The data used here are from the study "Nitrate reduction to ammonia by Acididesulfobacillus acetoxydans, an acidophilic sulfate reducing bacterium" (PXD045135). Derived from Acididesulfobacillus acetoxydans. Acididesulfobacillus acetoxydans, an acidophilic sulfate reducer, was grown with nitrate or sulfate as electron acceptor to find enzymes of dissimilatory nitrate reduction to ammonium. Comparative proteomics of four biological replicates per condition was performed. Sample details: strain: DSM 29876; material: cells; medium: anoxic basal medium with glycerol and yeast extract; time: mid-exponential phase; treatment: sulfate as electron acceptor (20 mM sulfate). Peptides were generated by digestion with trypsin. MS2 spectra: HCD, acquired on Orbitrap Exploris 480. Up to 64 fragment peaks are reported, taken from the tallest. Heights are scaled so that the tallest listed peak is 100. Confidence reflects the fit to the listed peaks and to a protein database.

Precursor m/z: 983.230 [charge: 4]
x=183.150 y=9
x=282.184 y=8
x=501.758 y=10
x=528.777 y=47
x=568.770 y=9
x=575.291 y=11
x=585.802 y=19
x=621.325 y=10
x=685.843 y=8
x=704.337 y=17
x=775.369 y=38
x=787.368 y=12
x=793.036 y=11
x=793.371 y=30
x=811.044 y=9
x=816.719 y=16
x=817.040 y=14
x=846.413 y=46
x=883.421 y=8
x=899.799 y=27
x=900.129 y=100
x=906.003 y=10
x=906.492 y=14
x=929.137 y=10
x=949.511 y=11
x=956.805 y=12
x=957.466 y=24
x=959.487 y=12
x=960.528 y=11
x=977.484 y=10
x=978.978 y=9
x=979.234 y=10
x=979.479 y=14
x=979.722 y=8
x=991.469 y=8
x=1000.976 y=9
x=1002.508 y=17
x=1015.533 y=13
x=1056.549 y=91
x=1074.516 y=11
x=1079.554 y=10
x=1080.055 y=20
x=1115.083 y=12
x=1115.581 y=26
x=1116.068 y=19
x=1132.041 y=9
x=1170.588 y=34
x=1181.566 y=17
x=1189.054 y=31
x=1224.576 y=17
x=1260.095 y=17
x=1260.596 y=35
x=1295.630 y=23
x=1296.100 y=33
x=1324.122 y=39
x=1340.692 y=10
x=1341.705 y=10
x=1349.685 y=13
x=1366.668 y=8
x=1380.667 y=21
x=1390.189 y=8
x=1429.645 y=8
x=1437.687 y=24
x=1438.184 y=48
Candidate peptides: {"ARLPSESFNPAAEGNRSESFNDAAAGLNPLAAENASAGR": 0.99}
Mods: none; Molecular formula: C164H257N53O60; Monoisotopic mass: 3928.8688 Da; Bonds covered: 19 of 38; Species: Acididesulfobacillus acetoxydans; Measured neutral mass: 3928.891 Da; Stretches of unproven order: A1-N9, P10-A11, G14-E18, N21-D22, N34-R39
Annotated peaks: y11 at 1056.549, b28 2+ isotope at 1438.184, y11 2+ at 528.777, y9 at 846.413, b26 2+ at 1324.122, y8 at 775.369, b24 2+ isotope at 1260.596, b11 at 1170.588, b22 2+ at 1189.054, b22 3+ isotope at 793.371, b18 2+ at 957.466, b28 2+ at 1437.687, b27 2+ at 1380.667, b11 2+ at 585.802, b24 2+ at 1260.095, y7 at 704.337, b23 2+ at 1224.576, b9 at 1002.508, b23 3+ at 816.719, parent-NH3 4+ 2nd isotope at 979.479, y10 at 959.487, b20 2+ at 1074.516, y6 at 575.291, b22 3+ at 793.036, y14 isotope at 1341.705, b12 2+ at 621.325, b9 2+ at 501.758, y14 at 1340.692, parent-NH3 4+ isotope at 979.234, parent-NH3 4+ at 978.978, b19 2+ at 1000.976, y19-NH3 2+ at 883.421, b13 2+ at 685.843, parent-NH3 4+ 3rd isotope at 979.722, int(PLA) at 282.184